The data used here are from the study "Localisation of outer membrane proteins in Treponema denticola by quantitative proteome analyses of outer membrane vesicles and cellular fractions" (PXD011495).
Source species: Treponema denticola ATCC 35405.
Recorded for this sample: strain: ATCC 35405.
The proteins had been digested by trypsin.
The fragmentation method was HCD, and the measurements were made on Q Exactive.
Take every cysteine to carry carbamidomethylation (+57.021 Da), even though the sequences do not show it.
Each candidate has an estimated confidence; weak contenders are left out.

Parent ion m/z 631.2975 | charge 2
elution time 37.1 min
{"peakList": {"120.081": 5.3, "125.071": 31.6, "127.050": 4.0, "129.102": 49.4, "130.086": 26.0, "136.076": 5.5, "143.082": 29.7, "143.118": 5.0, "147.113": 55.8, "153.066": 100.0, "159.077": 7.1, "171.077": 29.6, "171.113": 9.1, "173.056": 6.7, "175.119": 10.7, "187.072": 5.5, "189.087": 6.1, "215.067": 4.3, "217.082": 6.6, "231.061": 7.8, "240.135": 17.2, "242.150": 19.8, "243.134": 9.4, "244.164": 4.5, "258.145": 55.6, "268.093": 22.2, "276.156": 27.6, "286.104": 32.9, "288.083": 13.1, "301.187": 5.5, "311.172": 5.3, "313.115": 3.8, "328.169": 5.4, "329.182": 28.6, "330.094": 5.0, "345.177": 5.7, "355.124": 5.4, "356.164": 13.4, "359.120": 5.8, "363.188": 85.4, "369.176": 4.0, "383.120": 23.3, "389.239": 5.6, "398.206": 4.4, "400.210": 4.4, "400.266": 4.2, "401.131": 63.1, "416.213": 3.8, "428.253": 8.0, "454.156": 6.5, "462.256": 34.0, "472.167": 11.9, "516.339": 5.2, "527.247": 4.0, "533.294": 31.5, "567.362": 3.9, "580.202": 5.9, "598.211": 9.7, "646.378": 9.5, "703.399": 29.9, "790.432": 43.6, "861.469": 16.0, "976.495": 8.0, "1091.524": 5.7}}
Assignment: [Acetyl]-AGDDASGLAVSEK (moderate)
Observed mass: 1260.580 Da
Peaks accounted for: y1 147.113 | y2 276.156 | y3 363.188 | y4 462.256 | y5 533.294 | y6 646.378 | y7 703.399 | y8 790.432 | y9 861.469 | y10 976.495 | y11 1091.524 | b2 171.077 | b3 286.104 | b4 401.131 | b5 472.167 | y1-H2O 129.102 | y1-NH3 130.086 | y2-H2O 258.145 | y3-H2O 345.177 | b2-H2O 153.066 | b3-H2O 268.093 | b4-H2O 383.120 | b5-H2O 454.156 | b7-H2O 598.211 | a2 143.082 | internal-GL-CO 143.118 | internal-AS 159.077 | internal-GL 171.113 | internal-GD 173.056 | internal-DA 187.072 | internal-SE-CO 189.087 | internal-SE 217.082 | internal-DD 231.061 | internal-GLA 242.150 | internal-GDD 288.083 | internal-ASGL 329.182 | internal-GDDA 359.120